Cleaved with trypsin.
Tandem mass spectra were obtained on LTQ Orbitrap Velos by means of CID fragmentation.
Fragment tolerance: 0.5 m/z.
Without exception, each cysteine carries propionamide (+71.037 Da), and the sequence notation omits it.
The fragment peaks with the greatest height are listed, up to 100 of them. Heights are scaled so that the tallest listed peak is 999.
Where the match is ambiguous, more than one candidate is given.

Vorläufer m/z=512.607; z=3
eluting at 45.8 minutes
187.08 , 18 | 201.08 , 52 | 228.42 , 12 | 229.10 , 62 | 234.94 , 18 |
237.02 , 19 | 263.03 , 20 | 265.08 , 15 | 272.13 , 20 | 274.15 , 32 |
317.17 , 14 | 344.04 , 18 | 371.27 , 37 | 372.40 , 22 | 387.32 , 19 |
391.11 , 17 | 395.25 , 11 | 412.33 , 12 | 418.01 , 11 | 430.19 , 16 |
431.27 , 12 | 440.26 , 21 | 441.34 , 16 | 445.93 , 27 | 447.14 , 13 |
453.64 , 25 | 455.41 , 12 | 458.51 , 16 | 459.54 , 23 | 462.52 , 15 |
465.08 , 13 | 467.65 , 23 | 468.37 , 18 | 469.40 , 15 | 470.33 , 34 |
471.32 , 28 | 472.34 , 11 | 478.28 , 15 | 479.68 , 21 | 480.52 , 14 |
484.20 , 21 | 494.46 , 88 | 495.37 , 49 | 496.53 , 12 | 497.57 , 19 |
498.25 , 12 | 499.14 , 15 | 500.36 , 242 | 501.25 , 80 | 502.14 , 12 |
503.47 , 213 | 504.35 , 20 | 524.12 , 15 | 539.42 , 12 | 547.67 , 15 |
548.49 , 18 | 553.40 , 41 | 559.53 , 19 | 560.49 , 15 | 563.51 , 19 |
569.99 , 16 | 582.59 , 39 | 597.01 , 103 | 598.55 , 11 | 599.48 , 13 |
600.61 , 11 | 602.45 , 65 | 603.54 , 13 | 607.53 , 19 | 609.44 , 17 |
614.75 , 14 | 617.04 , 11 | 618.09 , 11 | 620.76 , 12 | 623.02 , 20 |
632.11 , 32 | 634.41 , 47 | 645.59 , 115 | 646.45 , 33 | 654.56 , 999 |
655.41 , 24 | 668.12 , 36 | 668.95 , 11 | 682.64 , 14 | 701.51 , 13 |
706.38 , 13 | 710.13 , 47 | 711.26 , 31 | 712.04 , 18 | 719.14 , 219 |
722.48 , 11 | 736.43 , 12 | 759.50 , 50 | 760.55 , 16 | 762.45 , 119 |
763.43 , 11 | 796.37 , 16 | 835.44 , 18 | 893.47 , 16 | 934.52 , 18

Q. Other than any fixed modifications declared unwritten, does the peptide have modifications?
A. No, there is none to report.

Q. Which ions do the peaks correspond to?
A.
654.56	y11++
719.14	y12++
645.59	y11-H2O++
597.01	y10++
602.45	y5
229.10	b2
201.08	a2
553.40	y9++
274.15	y2
467.65	b8++
603.54	y5 isotope

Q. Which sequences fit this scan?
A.
- VEDSFKEVTNIVR - firm

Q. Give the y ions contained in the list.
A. y2, y5, y9, y10, y11 and y12.